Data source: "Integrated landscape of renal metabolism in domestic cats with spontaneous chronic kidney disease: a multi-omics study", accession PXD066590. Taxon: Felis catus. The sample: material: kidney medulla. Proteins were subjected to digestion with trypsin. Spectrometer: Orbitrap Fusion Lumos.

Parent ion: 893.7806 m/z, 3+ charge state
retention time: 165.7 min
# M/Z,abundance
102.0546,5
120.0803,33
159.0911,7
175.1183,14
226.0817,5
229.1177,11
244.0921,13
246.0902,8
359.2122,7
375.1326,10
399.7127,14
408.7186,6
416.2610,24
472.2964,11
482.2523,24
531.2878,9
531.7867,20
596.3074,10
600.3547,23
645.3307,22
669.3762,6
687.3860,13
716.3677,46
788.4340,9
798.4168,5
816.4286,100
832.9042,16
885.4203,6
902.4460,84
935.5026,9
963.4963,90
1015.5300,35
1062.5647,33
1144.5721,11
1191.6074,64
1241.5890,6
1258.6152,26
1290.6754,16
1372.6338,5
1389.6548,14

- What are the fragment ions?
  {"Imm-E": 102.0546, "Imm-F": 120.0803, "Imm-W": 159.0911, "y1": 175.1183, "NE-H2O internal": 226.0817, "VE internal": 229.1177, "NE internal": 244.0921, "MN internal": 246.0902, "b1": 359.2122, "MNE internal": 375.1326, "y3": 416.2610, "b2": 472.2964, "y4": 531.2878, "b3": 600.3547, "y5": 645.3307, "b4-H2O": 669.3762, "b4": 687.3860, "y6": 716.3677, "a5": 788.4340, "b5-H2O": 798.4168, "b5": 816.4286, "y7-NH3": 885.4203, "y7": 902.4460, "a6": 935.5026, "b6": 963.4963, "y8": 1015.5300, "b7": 1062.5647, "y9": 1144.5721, "b8": 1191.6074, "y10-NH3": 1241.5890, "y10": 1258.6152, "b9": 1290.6754, "y11-NH3": 1372.6338, "y11": 1389.6548}

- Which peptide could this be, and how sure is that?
  (tmt)-ELQSEFVEVMNEIWANDQIR (near certain)

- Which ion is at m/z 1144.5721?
  For m/z 1144.5721, the assignment is y9: the last 9 residues (EIWANDQIR), charge 1+.